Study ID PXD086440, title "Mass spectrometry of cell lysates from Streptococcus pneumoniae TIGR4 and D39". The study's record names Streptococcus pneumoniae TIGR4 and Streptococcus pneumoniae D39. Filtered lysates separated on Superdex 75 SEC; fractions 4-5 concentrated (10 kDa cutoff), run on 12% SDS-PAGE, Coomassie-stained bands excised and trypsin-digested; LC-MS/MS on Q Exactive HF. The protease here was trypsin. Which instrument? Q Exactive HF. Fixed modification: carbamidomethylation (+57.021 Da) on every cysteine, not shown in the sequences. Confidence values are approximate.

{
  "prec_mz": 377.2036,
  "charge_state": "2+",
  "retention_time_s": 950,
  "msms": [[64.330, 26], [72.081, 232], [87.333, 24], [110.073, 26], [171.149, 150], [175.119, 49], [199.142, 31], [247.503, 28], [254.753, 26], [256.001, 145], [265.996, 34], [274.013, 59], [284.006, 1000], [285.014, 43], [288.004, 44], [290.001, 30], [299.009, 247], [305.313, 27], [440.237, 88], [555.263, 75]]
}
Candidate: VVDGHAR (probable)
Molecular formula: C31H52N12O10 | Calculated mass: 752.3929 Da | Precursor mass error: -0.4 ppm | Backbone bonds with an ion: 3 of 6 | Source protein: Protein translocase subunit SecA (secA, Q04J70) | Location: 639-645 | Measured neutral mass: 752.393 Da
Peak assignments: 175.119 = y1, 440.237 = y4, 555.263 = y5, 199.142 = b2, 171.149 = a2, 72.081 = imm. V, 110.073 = imm. H